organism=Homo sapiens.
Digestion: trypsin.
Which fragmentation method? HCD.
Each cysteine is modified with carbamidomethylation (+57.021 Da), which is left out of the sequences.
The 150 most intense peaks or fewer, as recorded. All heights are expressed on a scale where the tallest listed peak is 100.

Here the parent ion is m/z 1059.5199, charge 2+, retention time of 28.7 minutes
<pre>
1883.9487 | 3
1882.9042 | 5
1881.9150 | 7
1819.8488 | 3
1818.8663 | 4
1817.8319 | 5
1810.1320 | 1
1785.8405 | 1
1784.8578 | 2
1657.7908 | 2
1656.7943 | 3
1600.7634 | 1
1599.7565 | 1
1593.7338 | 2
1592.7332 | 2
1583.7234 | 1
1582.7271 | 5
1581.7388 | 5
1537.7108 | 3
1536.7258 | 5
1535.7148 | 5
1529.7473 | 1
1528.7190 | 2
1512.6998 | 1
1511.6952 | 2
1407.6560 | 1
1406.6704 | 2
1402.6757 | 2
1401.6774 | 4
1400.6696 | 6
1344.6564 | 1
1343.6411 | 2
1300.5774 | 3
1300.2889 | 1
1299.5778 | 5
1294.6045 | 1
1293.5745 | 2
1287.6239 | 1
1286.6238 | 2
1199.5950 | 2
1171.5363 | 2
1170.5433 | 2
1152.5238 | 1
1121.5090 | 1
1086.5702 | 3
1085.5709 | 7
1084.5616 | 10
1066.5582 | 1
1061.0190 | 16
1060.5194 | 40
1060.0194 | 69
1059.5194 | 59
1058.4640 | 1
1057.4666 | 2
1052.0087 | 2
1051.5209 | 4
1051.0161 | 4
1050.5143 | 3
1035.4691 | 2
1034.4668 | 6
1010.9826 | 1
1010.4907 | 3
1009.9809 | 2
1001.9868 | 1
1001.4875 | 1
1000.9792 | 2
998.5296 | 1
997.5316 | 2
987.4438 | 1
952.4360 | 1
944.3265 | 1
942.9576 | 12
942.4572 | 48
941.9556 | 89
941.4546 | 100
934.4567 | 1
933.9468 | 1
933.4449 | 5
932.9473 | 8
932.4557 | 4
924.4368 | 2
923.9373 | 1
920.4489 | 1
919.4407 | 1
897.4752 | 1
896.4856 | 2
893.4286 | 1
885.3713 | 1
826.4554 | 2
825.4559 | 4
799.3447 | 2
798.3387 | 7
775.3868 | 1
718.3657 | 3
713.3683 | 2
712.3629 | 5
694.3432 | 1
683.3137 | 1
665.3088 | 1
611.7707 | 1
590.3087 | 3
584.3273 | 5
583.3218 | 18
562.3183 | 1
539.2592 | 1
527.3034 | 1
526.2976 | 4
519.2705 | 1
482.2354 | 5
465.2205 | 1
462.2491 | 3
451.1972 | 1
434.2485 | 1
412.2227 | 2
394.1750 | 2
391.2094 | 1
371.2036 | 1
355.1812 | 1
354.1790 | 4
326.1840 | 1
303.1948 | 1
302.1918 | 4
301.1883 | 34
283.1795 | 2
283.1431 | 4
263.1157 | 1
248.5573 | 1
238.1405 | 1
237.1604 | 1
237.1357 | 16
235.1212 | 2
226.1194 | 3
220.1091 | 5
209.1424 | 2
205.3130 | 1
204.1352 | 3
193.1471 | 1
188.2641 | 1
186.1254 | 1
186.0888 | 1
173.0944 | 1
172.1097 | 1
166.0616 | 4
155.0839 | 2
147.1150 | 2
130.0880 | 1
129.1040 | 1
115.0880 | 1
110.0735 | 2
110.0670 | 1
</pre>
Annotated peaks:
147.12: y1 +K
204.14: y2 +G
301.19: y3 +P
526.30: y5 +PQ
583.32: y6 +G
712.36: y7 +E
825.46: y8 +L
896.49: y9 +A
997.53: y10 +T
1084.56: y11 +S
1199.60: y12 +N(+0.98)
1286.62: y13 +S
1343.64: y14 +G
1400.67: y15 +G
1528.72: y16 +Q
1599.76: y17 +A
1656.79: y18 +G
1784.86: y20 +GA
1881.92: y21 +P
941.45: y21 2+
1009.98: y22 2+ +H
237.14: b2 +VH
391.21: b4 +PG
462.25: b5 +A
519.27: b6 +G
590.31: b7 +A
718.37: b8 +Q
775.39: b9 +G
919.44: b11 +GS
1034.47: b12 +N(+0.98)
1121.51: b13 +S
611.77: b14 2+ +T
1293.57: b15 +A
1406.67: b16 +L
1535.71: b17 +E
1592.73: b18 +G
1817.83: b20 +PQ
129.10: y1-H2O
130.09: y1-NH3
186.13: y2-H2O
283.18: y3-H2O
412.22: y4-NH3
694.34: y7-H2O
1066.56: y11-H2O
1511.70: y16-NH3
1581.74: y17-H2O
932.46: y21-H2O 2+
932.95: y21-NH3 2+
1000.98: y22-H2O 2+
209.14: a2
1050.51: precursor-H2O 2+
1051.02: precursor-NH3 2+
1059.52: precursor 2+
155.08: int. PG
173.09: int. TA
186.09: int. QG
226.12: int. PQ
235.12: int. HP
283.14: int. GPQ
354.18: int. PGAGA
482.24: int. PGAGAQ
110.07: immonium H
238.14: b2 isotope
302.19: y3 isotope
303.19: y3 2nd isotope
355.18: int. PGAGA isotope
527.30: y5 isotope
584.33: y6 isotope
713.37: y7 isotope
826.46: y8 isotope
933.44: y21-NH3 2+ isotope
933.95: y21-NH3 2+ 2nd isotope
934.46: y21-NH3 2+ 3rd isotope
941.96: y21 2+ isotope
942.46: y21 2+ 2nd isotope
942.96: y21 2+ 3rd isotope
998.53: y10 isotope
1001.49: y22-H2O 2+ isotope
1001.99: y22-H2O 2+ 2nd isotope
1010.49: y22 2+ isotope
1035.47: b12 isotope
1051.52: precursor-NH3 2+ isotope
1060.02: precursor 2+ isotope
1060.52: precursor 2+ 2nd isotope
1061.02: precursor 2+ 3rd isotope
1085.57: y11 isotope
1086.57: y11 2nd isotope
1287.62: y13 isotope
1401.68: y15 isotope
1402.68: y15 2nd isotope
1512.70: y16-NH3 isotope
1536.73: b17 isotope
1593.73: b18 isotope
1600.76: y17 isotope
1657.79: y18 isotope
1882.90: y21 isotope
Match: VHPGAGAQGGSN(+0.98)STALEGPQPGK
Probability: 99%
Mods: deamidation on N12
Chemical formula: C88H140N28O33
Calculated mass: 2117.0138 Da
Precursor mass error: +5.4 ppm
Backbone bonds with an ion: 21 of 22
Protein match: Visual system homeobox 1 (VSX1, Q9NZR4)
Residues: 339-361
Residues whose order the peaks leave open: P19-Q20